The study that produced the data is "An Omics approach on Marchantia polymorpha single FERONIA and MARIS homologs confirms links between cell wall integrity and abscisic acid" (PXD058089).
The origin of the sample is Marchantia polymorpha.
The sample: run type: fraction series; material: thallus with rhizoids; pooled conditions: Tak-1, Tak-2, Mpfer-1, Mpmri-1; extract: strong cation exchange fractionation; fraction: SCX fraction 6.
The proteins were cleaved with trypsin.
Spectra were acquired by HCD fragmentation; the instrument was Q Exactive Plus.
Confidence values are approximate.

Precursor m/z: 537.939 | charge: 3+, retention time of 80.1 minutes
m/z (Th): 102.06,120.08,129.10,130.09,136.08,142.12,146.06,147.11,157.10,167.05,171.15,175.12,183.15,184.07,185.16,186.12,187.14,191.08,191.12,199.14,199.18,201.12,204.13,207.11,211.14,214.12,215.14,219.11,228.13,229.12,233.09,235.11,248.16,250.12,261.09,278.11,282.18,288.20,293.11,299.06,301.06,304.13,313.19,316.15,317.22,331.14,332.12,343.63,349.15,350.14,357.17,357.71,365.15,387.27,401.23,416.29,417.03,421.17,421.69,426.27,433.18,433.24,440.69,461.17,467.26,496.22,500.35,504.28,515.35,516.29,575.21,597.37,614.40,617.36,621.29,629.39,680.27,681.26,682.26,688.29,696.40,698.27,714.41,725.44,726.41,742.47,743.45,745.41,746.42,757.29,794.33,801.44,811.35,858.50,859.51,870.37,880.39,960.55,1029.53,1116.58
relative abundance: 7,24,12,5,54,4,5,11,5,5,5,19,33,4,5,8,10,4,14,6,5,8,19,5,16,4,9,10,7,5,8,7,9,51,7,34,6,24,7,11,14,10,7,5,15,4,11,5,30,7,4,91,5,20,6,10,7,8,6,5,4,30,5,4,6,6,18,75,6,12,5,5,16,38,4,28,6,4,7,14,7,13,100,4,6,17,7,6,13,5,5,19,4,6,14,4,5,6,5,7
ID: NYAFSDISPLAGQTK [tentative, 50%]; NYAFSDLSPLAGQTK [tentative, 50%]
Mass alone cannot separate the I and L versions.
Assigned peaks (best match):
147.11,y1
248.16,y2
433.24,y4
504.28,y5
617.36,y6
714.41,y7
357.71,y7^2+
801.44,y8
401.23,y8^2+
1116.58,y11
278.11,b2
349.15,b3
496.22,b4
698.27,b6
129.10,y1-H2O
130.09,y1-NH3
696.40,y7-H2O
261.09,b2-NH3
331.14,b3-H2O
332.12,b3-NH3
680.27,b6-H2O
794.33,b7-NH3
880.39,b8-H2O
250.12,a2
183.15,internal PL-CO
191.12,internal AF-CO
201.12,internal IS
207.11,internal YA-CO
211.14,internal PL
219.11,internal AF
229.12,internal DI
235.11,internal YA
282.18,internal PLA
316.15,internal SDI
350.14,internal FSD
421.17,internal AFSD
467.26,internal PLAGQ
120.08,F immonium
136.08,Y immonium